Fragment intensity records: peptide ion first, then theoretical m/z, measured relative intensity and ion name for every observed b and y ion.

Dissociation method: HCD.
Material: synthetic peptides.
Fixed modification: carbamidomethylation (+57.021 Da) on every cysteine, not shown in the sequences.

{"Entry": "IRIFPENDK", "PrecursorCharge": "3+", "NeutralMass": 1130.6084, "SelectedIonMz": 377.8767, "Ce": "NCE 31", "peaks": [[135.5999, 1, "b2^2"], [147.1128, 20, "y1"], [192.1419, 1, "b3^2"], [262.1397, 24, "y2"], [265.6761, 1, "b4^2"], [270.1924, 100, "b2"], [301.6426, 26, "y5^2"], [314.2025, 1, "b5^2"], [376.1827, 45, "y3"], [383.2765, 72, "b3"], [505.2253, 33, "y4"], [509.7694, 3, "y8^2"], [530.3449, 74, "b4"], [602.2780, 66, "y5"], [749.3464, 1, "y6"], [756.4403, 1, "b6"]]}

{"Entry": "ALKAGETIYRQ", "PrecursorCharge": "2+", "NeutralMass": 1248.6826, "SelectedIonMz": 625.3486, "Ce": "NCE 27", "peaks": [[147.0764, 2, "y1"], [185.1284, 5, "b2"], [303.1775, 3, "y2"], [313.2234, 7, "b3"], [384.2605, 28, "b4"], [441.2820, 4, "b5"], [466.2408, 8, "y3"], [533.2880, 100, "y9^2"], [552.3140, 11, "b10^2"], [570.3246, 6, "b6"], [579.3250, 6, "y4"], [589.8300, 13, "y10^2"], [671.3723, 2, "b7"], [680.3726, 17, "y5"], [784.4564, 2, "b8"], [809.4152, 10, "y6"], [866.4366, 67, "y7"], [937.4738, 95, "y8"], [947.5197, 1, "b9"], [1065.5687, 18, "y9"], [1178.6528, 1, "y10"]]}

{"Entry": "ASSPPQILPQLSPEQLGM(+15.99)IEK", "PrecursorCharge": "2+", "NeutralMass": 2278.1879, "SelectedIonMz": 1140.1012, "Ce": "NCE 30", "peaks": [[147.1128, 4, "y1"], [246.1084, 1, "b3"], [276.1554, 7, "y2"], [343.1612, 5, "b4"], [389.2395, 8, "y3"], [440.2140, 2, "b5"], [536.2748, 3, "y4"], [568.2725, 16, "b6"], [574.2868, 3, "y10^2"], [593.2963, 18, "y5"], [681.3566, 51, "b7"], [706.3804, 10, "y6"], [743.3845, 4, "y13^2"], [794.4407, 54, "b8"], [799.9266, 2, "y14^2"], [834.4390, 8, "y7"], [891.4935, 1, "b9"], [963.4816, 1, "y8"], [969.0242, 2, "y17^2"], [1017.5507, 55, "y18^2"], [1019.5520, 2, "b10"], [1060.5343, 28, "y9"], [1061.0667, 2, "y19^2"], [1132.6361, 4, "b11"], [1147.5664, 20, "y10"], [1219.6681, 2, "b12"], [1260.6504, 8, "y11"], [1388.7090, 3, "y12"], [1485.7617, 100, "y13"], [1598.8458, 24, "y14"], [1711.9299, 4, "y15"], [1937.0413, 3, "y17"]]}

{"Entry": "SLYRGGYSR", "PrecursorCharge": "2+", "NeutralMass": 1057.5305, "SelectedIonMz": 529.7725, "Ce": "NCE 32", "peaks": [[175.1190, 100, "y1"], [201.1234, 27, "b2"], [262.1510, 5, "y2"], [429.7145, 11, "y7^2"], [520.2878, 21, "b4"], [539.2573, 58, "y5"], [634.3307, 8, "b6"], [797.3940, 21, "b7"], [884.4261, 19, "b8"]]}

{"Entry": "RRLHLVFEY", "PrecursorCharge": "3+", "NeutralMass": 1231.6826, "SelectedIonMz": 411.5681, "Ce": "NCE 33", "peaks": [[182.0812, 93, "y1"], [282.1799, 31, "b4^2"], [313.2095, 3, "b2"], [338.7219, 61, "b5^2"], [388.2561, 100, "b6^2"], [461.7903, 56, "b7^2"], [526.3116, 39, "b8^2"], [563.3525, 5, "b4"], [676.4365, 4, "b5"], [775.5049, 5, "b6"]]}

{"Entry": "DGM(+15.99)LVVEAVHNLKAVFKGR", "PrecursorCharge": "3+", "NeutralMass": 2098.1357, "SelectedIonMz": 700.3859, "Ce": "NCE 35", "peaks": [[173.0557, 5, "b2"], [175.1190, 8, "y1"], [232.1404, 6, "y2"], [254.1555, 1, "y4^2"], [320.0911, 100, "b3"], [339.2083, 1, "y6^2"], [360.2354, 4, "y3"], [403.2558, 2, "y7^2"], [433.1751, 24, "b4"], [459.7978, 1, "y8^2"], [507.3038, 10, "y4"], [516.8193, 4, "y9^2"], [532.2436, 8, "b5"], [585.3488, 30, "y10^2"], [606.3722, 6, "y5"], [631.3120, 1, "b6"], [634.8829, 9, "y11^2"], [670.4015, 18, "y12^2"], [677.4093, 16, "y6"], [734.9228, 25, "y13^2"], [784.4570, 62, "y14^2"], [805.5043, 11, "y7"], [833.9912, 33, "y15^2"], [890.5333, 16, "y16^2"], [918.5883, 6, "y8"], [1032.6312, 10, "y9"], [1169.6902, 7, "y10"], [1268.7585, 1, "y11"], [1339.7957, 1, "y12"]]}

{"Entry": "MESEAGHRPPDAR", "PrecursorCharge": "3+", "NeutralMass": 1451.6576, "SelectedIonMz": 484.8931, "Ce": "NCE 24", "peaks": [[175.1190, 2, "y1"], [246.1561, 26, "y2"], [261.0904, 19, "b2"], [348.1224, 1, "b3"], [424.7279, 2, "y7^2"], [449.6954, 3, "b8^2"], [453.2386, 7, "y8^2"], [488.7572, 10, "y9^2"], [553.2785, 8, "y10^2"], [555.2885, 2, "y5"], [596.7945, 100, "y11^2"], [604.2617, 9, "b11^2"], [661.3158, 48, "y12^2"]]}

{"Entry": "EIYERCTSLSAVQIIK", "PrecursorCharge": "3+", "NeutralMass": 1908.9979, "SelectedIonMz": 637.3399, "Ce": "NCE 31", "peaks": [[147.1128, 27, "y1"], [243.1339, 19, "b2"], [260.1969, 16, "y2"], [373.2809, 7, "y3"], [501.3395, 20, "y4"], [600.4079, 35, "y5"], [671.4450, 43, "y6"], [688.3900, 14, "y12^2"], [752.9113, 23, "y13^2"], [758.4771, 97, "y7"], [834.4429, 100, "y14^2"], [871.5612, 21, "y8"], [958.5931, 6, "y9"], [1039.4513, 12, "b8"]]}

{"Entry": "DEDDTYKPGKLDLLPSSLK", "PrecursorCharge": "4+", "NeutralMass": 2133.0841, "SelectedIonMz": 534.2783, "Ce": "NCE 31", "peaks": [[147.1128, 14, "y1"], [245.0768, 23, "b2"], [260.1969, 4, "y2"], [266.1605, 31, "y5^2"], [347.2289, 5, "y3"], [360.1038, 4, "b3"], [434.2609, 9, "y4"], [475.1307, 3, "b4"], [531.3137, 100, "y5"], [553.9942, 5, "y15^3"], [576.1784, 4, "b5"], [592.3365, 9, "y16^3"], [630.6788, 61, "y17^3"], [634.3846, 30, "y12^2"], [673.6930, 5, "y18^3"], [698.4321, 5, "y13^2"], [745.8541, 5, "b13^2"], [757.4818, 8, "y7"], [779.9638, 3, "y14^2"], [830.4876, 5, "y15^2"], [872.5088, 10, "y8"], [945.5146, 4, "y17^2"]]}

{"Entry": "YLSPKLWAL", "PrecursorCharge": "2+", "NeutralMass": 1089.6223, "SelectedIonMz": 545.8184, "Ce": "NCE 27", "peaks": [[132.1019, 26, "y1"], [203.1390, 15, "y2"], [277.1547, 57, "b2"], [364.1867, 16, "b3"], [364.2287, 3, "y6^2"], [389.2183, 2, "y3"], [407.7447, 3, "y7^2"], [444.7525, 1, "b7^2"], [480.2711, 5, "b8^2"], [502.3024, 1, "y4"], [589.3344, 1, "b5"], [630.3973, 9, "y5"], [702.4185, 4, "b6"], [727.4501, 42, "y6"], [814.4822, 100, "y7"], [888.4978, 12, "b7"], [927.5662, 9, "y8"], [959.5349, 17, "b8"]]}

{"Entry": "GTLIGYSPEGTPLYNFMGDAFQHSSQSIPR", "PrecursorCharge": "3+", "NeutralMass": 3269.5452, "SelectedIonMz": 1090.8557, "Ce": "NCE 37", "peaks": [[159.0764, 17, "b2"], [175.1190, 44, "y1"], [272.1717, 100, "y2"], [385.2558, 23, "y3"], [472.2878, 33, "y4"], [687.3784, 31, "y6"], [774.4105, 99, "y7"], [780.8648, 17, "y14^2"], [854.3990, 20, "y15^2"], [911.4694, 59, "y8"], [992.9521, 21, "y17^2"], [1039.5280, 30, "y9"], [1098.0205, 26, "y19^2"], [1186.5963, 34, "y10"], [1257.6334, 59, "y11"], [1429.6819, 51, "y13"], [1560.7224, 42, "y14"], [1707.7908, 18, "y15"], [1821.8337, 30, "y16"]]}

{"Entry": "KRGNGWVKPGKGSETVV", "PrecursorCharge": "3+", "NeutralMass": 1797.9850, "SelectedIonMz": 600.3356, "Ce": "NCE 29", "peaks": [[118.0863, 81, "y1"], [217.1547, 36, "y2"], [350.1879, 37, "b6^2"], [399.7221, 39, "b7^2"], [463.7696, 70, "b8^2"], [741.4022, 57, "b14^2"], [791.9261, 100, "b15^2"], [798.4370, 90, "b7"], [841.4603, 93, "b16^2"], [873.4677, 92, "y9"]]}